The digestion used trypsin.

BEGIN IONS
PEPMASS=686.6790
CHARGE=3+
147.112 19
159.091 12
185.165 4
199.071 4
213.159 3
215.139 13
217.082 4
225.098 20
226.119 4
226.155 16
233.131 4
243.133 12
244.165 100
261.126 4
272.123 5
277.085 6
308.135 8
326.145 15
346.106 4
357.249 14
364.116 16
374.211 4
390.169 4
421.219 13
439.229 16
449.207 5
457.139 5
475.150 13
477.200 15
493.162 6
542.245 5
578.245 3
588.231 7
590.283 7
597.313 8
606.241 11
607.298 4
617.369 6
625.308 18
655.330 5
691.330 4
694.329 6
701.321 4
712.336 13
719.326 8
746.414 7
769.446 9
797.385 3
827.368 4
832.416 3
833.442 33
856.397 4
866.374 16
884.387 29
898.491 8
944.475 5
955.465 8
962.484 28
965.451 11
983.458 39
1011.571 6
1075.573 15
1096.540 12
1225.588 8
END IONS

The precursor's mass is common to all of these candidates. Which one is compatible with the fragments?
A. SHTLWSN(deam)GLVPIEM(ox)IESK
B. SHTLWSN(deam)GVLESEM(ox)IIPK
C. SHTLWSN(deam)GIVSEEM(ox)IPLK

Answer: B
Compare the matched b and y ions: 11 for A, 18 for B and 13 for C.

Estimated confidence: 0.99
Peak identities: 147.112 [y1] | 244.165 [y2] | 357.249 [y3] | 617.369 [y5] | 746.414 [y6] | 833.442 [y7] | 962.484 [y8] | 1075.573 [y9] | 225.098 [b2] | 326.145 [b3] | 439.229 [b4] | 625.308 [b5] | 712.336 [b6] | 827.368 [b7] | 884.387 [b8] | 983.458 [b9] | 1096.540 [b10] | 1225.588 [b11] | 226.155 [y2-H2O] | 769.446 [y7-CH4SO] | 898.491 [y8-CH4SO] | 944.475 [y8-H2O] | 1011.571 [y9-CH4SO] | 308.135 [b3-H2O] | 421.219 [b4-H2O] | 607.298 [b5-H2O] | 694.329 [b6-H2O] | 866.374 [b8-H2O] | 965.451 [b9-H2O] | 597.313 [a5] | 856.397 [a8] | 955.465 [a9] | 185.165 [internal VL-CO] | 199.071 [internal ES-H2O] | 213.159 [internal VL] | 215.139 [internal TL] | 217.082 [internal ES] | 233.131 [internal M(ox)I-CO] | 243.133 [internal LE] | 261.126 [internal M(ox)I] | 272.123 [internal N(deam)GV] | 277.085 [internal EM(ox)] | 346.106 [internal SEM(ox)-H2O] | 364.116 [internal SEM(ox)] | 374.211 [internal M(ox)II] | 390.169 [internal EM(ox)I] | 477.200 [internal SEM(ox)I] | 493.162 [internal ESEM(ox)] | 159.091 [immonium W]